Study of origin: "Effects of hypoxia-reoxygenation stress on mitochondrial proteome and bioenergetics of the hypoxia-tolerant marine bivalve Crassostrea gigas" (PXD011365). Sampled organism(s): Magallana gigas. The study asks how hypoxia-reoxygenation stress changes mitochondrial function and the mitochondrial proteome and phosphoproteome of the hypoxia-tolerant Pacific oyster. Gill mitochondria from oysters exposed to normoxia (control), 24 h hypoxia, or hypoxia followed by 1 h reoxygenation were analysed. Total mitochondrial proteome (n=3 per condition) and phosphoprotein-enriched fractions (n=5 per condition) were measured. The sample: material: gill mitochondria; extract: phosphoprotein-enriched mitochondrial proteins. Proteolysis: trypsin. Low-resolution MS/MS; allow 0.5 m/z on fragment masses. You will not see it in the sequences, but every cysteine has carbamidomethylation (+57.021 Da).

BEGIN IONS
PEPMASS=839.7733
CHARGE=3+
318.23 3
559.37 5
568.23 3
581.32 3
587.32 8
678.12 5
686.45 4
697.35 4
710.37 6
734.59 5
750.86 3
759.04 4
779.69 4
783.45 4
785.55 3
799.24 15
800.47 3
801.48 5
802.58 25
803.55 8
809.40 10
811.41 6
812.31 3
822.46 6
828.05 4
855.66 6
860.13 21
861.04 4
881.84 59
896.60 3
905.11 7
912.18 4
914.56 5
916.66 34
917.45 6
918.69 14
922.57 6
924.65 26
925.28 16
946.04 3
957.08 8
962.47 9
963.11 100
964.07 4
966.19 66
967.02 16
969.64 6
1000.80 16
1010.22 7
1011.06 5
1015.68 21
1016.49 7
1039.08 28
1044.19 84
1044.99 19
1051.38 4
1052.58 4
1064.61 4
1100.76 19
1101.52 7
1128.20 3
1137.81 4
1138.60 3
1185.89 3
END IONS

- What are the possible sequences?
  FGLLGVVLDPIHGASEEGVEGFFK [high, 99%]

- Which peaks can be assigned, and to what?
  m/z 783.45: y7
m/z 697.35: y13++
m/z 802.58: y15++
m/z 860.13: y16++
m/z 916.66: y17++
m/z 966.19: y18++
m/z 1015.68: y19++
m/z 1044.19: y20++
m/z 1100.76: y21++
m/z 318.23: b3
m/z 587.32: b6
m/z 686.45: b7
m/z 914.56: b9
m/z 946.04: b19++
m/z 1039.08: b21++
m/z 957.08: y18-H2O++